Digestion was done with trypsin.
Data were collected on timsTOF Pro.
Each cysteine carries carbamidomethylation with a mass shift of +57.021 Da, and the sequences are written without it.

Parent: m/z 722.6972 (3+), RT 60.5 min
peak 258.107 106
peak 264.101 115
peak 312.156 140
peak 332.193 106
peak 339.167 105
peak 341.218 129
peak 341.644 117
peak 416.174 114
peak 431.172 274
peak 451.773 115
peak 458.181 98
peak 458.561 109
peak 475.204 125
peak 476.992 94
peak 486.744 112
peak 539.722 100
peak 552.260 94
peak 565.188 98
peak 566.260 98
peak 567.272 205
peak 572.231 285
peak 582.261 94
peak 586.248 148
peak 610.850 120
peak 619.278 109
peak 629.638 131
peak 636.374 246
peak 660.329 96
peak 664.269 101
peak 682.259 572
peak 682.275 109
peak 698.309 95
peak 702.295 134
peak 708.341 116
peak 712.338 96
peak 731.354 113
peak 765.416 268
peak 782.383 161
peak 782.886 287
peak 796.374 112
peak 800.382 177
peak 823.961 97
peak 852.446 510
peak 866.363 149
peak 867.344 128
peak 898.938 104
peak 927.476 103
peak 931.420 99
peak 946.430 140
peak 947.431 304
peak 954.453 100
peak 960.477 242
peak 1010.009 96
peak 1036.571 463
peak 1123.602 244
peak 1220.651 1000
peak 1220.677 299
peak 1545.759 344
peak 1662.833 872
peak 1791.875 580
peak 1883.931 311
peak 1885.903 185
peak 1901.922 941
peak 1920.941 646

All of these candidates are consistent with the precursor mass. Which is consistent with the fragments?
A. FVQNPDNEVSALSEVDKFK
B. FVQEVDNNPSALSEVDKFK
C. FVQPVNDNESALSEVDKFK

FVQEVDNNPSALSEVDKFK, candidate B.

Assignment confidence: 99%
Annotated peaks: int QE (258.11) | y5 (636.37) | y6 (765.42) | y14(2+) (782.38) | y14(2+) M+1 (782.89) | y7 (852.45) | b8 (946.43) | y17(2+) (960.48) | y18(2+) (1010.01) | y9 (1036.57) | y10 (1123.60) | y11 (1220.65) | y14-18 (1545.76) | y15 (1662.83) | y16 (1791.88) | y17-18 (1901.92)